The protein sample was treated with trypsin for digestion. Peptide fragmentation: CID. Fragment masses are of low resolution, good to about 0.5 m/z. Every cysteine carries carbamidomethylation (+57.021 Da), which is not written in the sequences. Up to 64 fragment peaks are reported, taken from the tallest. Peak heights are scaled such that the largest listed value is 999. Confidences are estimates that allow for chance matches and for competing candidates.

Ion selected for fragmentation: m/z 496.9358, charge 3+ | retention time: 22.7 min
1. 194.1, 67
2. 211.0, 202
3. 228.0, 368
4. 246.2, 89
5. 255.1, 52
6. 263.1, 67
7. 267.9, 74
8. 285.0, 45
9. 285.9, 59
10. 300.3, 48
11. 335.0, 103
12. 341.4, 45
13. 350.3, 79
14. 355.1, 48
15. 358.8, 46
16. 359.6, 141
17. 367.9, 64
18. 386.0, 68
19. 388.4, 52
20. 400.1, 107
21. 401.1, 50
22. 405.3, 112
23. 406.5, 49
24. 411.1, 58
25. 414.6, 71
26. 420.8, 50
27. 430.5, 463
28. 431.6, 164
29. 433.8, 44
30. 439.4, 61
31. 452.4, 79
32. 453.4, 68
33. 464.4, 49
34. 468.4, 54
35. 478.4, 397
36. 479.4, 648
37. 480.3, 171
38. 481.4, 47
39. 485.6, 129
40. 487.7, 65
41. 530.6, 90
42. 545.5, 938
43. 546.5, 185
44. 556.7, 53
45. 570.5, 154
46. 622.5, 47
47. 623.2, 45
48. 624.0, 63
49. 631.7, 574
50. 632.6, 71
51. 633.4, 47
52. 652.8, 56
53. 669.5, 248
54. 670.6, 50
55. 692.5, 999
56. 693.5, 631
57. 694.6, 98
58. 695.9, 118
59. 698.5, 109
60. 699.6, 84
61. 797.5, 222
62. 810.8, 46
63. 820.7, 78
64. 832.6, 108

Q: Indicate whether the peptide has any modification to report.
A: No, nothing to report.

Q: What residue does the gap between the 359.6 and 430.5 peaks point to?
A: The spacing comes out at 70.9. That corresponds to alanine (A), residue mass 71.0.

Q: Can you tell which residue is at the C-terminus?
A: R (arginine).

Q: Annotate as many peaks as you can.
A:
- y2, 246.2
- y3, 359.6
- y4, 430.5
- y5, 545.5
- y6, 692.5
- y7, 820.7
- y7^2, 411.1
- y11^2, 631.7
- b6, 669.5
- b7, 797.5
- b9^2, 530.6
- y4 iso1, 431.6
- y5 iso1, 546.5
- b6 iso1, 670.6

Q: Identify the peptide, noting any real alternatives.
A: VQGRDIQFDALAR
Match confidence: 0.99
Alternatives: n/a

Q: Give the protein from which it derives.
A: Solute-binding protein (SLIV_19965, A0ABM5R3P0), residues 304 to 316.

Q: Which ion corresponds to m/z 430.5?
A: m/z 430.5: y4, the last 4 residues (ALAR), charge 1+.

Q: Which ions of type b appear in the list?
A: b6, b7 and b9.